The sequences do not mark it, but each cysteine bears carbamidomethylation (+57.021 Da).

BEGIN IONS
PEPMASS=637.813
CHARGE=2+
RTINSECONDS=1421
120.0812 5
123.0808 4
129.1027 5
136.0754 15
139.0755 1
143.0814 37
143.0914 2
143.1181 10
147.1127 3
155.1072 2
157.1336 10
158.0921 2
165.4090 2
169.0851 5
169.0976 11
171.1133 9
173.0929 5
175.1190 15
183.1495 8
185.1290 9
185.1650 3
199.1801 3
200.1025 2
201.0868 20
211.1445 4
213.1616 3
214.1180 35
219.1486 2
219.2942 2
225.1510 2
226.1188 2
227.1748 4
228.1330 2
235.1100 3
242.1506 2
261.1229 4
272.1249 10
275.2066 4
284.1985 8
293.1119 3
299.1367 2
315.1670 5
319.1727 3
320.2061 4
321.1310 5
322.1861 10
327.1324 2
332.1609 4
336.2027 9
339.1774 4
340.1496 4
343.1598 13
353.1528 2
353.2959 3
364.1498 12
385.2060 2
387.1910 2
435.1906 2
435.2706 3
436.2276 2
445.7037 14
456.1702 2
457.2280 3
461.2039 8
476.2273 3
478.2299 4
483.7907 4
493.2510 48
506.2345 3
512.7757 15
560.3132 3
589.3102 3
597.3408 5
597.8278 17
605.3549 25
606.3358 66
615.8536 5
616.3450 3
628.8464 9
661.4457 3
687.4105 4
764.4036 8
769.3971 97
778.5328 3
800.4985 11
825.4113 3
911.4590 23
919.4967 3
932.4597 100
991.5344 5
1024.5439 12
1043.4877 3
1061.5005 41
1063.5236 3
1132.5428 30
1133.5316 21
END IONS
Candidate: AAAQ(+0.98)YYLGNFR
Reliability: 99%
Elemental formula: C59H83N15O17
Explained intensity: 61%
Cleavages seen: 9 of 10
Protein's organism: Homo sapiens
Measured neutral mass: 1273.611 Da
Order not shown by the fragments: none
Interpreted peaks: {"932.4597": "y7", "769.3971": "y6", "606.3358": "y5", "493.2510": "y4", "1061.5005": "y8", "143.0814": "b2", "214.1180": "b3", "1132.5428": "y9", "201.0868": "int AQ(+0.98)", "136.0754": "immonium Y", "175.1190": "y1", "343.1598": "b4", "364.1498": "int AQ(+0.98)Y", "322.1861": "y2", "272.1249": "int AAQ(+0.98)", "143.1181": "int LG-CO", "171.1133": "int LG", "173.0929": "int AQ(+0.98)-CO", "120.0812": "immonium F", "315.1670": "a4", "476.2273": "y4-NH3", "589.3102": "y5-NH3", "293.1119": "int Q(+0.98)Y", "436.2276": "y3", "327.1324": "int YY", "299.1367": "int YY-CO", "385.2060": "y6++", "158.0921": "y1-NH3"}

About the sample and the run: The sample was sourced from Homo sapiens. Proteins were subjected to digestion with trypsin. Precursor fragmentation: HCD.